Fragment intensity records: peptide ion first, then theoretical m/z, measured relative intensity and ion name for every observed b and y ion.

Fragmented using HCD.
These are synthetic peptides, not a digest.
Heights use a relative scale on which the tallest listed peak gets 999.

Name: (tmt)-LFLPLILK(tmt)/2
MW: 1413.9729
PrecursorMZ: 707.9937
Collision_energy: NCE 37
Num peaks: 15
343.254 430 b1
376.276 330 y1
406.794 10 y5^2
463.336 20 y6^2
489.360 260 y2
490.323 719 b2
602.444 160 y3
603.407 649 b3
700.460 20 b4
715.528 70 y4
812.581 999 y5
925.665 180 y6
926.628 180 b6
1039.712 70 b7
1072.733 190 y7

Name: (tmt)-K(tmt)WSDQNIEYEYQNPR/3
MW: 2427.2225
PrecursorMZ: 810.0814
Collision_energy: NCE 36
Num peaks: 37
175.119 110 y1
272.172 180 y2
294.218 80 b1^2
339.172 10 y5^2
386.215 60 y3
387.257 60 b2^2
430.773 70 b3^2
488.287 999 b4^2
514.273 70 y4
552.316 300 b5^2
587.428 70 b1
609.338 849 b6^2
665.880 260 b7^2
677.337 260 y5
730.401 440 b8^2
773.507 10 b2
806.379 170 y6
811.933 140 b9^2
860.539 20 b3
876.454 250 b10^2
957.986 40 b11^2
969.442 360 y7
975.566 130 b4
1022.015 20 b12^2
1079.036 10 b13^2
1098.485 480 y8
1103.625 40 b5
1127.563 100 b14^2
1211.569 130 y9
1217.668 80 b6
1325.612 110 y10
1330.752 10 b7
1453.671 160 y11
1459.795 20 b8
1568.698 30 y12
1655.730 30 y13
1841.809 20 y14

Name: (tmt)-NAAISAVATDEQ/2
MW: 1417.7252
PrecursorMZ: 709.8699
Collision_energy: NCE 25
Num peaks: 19
147.076 679 y1
276.119 220 y2
344.213 30 b1
391.146 190 y3
415.250 40 b2
486.287 130 b3
492.194 270 y4
563.231 310 y5
599.371 370 b4
662.299 80 y6
686.403 170 b5
733.336 10 y7
757.441 589 b6
820.368 30 y8
856.509 999 b7
927.546 629 b8
1028.594 280 b9
1143.621 270 b10
1272.663 300 b11

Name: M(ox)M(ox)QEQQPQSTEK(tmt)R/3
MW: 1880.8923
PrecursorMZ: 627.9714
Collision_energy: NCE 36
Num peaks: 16
175.119 100 y1
266.692 70 y2^2
295.078 150 b2
423.137 40 b3
425.253 130 y5^2
489.283 40 y6^2
532.377 40 y2
537.809 999 y7^2
552.179 40 b4
601.838 230 y8^2
665.867 320 y9^2
730.389 380 y10^2
794.418 390 y11^2
867.936 30 y12^2
1074.610 230 y7
1202.669 30 y8

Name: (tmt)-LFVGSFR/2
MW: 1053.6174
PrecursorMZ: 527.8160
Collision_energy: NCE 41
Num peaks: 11
175.119 999 y1
322.187 140 y2
343.254 739 b1
409.219 60 y3
466.241 200 y4
490.323 919 b2
565.309 230 y5
589.391 390 b3
646.413 749 b4
712.378 559 y6
733.445 509 b5

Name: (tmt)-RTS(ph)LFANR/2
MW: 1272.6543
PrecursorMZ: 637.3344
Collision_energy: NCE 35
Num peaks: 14
175.119 999 y1
289.162 160 y2
360.199 260 y3
386.271 470 b1
457.739 40 b5^2
487.319 50 b2
493.257 40 b6^2
507.267 240 y4
550.279 110 b7^2
620.352 480 y5
767.401 30 b4
787.350 40 y6
914.470 40 b5
1099.550 70 b7

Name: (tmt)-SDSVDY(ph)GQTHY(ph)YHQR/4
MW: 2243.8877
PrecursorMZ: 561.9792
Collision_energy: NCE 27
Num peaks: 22
175.119 20 y1
303.178 20 y2
317.202 10 b1
423.844 30 y9^3
432.229 120 b2
440.236 30 y3
492.198 30 y6^2
504.853 100 y10^3
519.261 949 b3
542.722 110 y7^2
543.196 509 y11^3
576.219 90 y12^3
603.300 30 y4
606.751 20 y8^2
618.330 270 b4
635.262 290 y9^2
733.357 140 b5
756.776 310 y10^2
814.290 999 y11^2
846.329 20 y5
863.824 30 y12^2
983.388 10 y6

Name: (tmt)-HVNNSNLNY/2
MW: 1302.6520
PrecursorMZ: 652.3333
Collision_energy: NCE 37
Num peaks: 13
182.081 250 y1
296.124 130 y2
347.695 729 b4^2
367.229 769 b1
391.211 450 b5^2
448.233 280 b6^2
466.298 639 b2
504.775 310 b7^2
580.340 460 b3
694.383 490 b4
781.415 240 b5
895.458 999 b6
1008.542 180 b7

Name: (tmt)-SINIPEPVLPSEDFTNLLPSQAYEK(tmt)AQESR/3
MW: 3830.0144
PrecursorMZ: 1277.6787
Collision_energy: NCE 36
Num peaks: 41
175.119 40 y1
262.151 120 y2
317.202 140 b1
391.194 30 y3
430.286 150 b2
474.277 60 y6^2
519.252 40 y4
538.799 10 y7^2
544.329 849 b3
590.289 70 y5
620.330 20 y8^2
655.849 30 y9^2
657.413 999 b4
719.878 20 y10^2
754.466 30 b5
811.920 400 y12^2
868.462 100 y13^2
883.509 519 b6
925.004 40 y14^2
947.547 80 y6
980.561 20 b7
982.026 30 y15^2
1032.550 30 y16^2
1076.590 50 y7
1079.630 320 b8
1106.084 80 y17^2
1163.597 20 y18^2
1192.714 589 b9
1239.653 60 y8
1271.635 10 y20^2
1310.690 70 y9
1320.161 110 y21^2
1438.749 30 y10
1474.764 60 y24^2
1505.841 20 b12
1525.781 40 y11
1587.811 70 y26^2
1620.868 30 b13
1622.834 559 y12
1735.918 80 y13
1849.002 20 y14

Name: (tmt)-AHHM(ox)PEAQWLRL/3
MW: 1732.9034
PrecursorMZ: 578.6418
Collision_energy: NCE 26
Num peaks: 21
288.166 350 b3^2
288.203 20 y2
301.207 10 b1
361.684 999 b4^2
401.287 10 y3
438.266 200 b2
474.732 80 b6^2
506.782 350 y8^2
510.250 50 b7^2
574.279 50 b8^2
575.325 150 b3
580.300 120 y9^2
587.366 40 y4
648.830 150 y10^2
667.319 20 b9^2
715.425 40 y5
722.361 110 b4
786.462 90 y6
915.505 30 y7
1012.557 500 y8
1159.593 20 y9

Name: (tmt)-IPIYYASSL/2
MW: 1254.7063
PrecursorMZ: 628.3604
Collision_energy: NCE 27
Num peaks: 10
132.102 110 y1
219.134 360 y2
306.166 140 y3
343.254 190 b1
377.203 50 y4
553.391 160 b3
716.454 999 b4
879.518 430 b5
950.555 390 b6
1037.587 180 b7

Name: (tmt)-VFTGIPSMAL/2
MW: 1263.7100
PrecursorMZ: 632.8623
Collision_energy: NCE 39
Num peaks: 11
132.102 90 y1
203.139 160 y2
329.239 180 b1
334.180 30 y3
476.307 90 b2
518.264 80 y5
577.355 130 b3
634.376 999 b4
747.460 949 b5
931.545 180 b7
1062.586 20 b8

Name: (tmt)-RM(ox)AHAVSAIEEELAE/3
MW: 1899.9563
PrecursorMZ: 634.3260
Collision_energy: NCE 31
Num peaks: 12
148.060 190 y1
219.098 230 y2
332.182 20 y3
456.258 30 b6^2
499.774 20 b7^2
535.292 180 b8^2
591.834 300 b9^2
656.356 340 b10^2
720.877 410 b11^2
785.398 999 b12^2
841.940 110 b13^2
877.459 20 b14^2

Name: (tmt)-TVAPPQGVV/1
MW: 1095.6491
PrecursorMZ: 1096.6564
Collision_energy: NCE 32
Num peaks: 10
331.218 140 b1
430.286 330 b2
499.287 120 y5
501.323 719 b3
596.340 999 y6
598.376 90 b4
667.377 40 y7
823.488 50 b6
880.509 50 b7
979.577 40 b8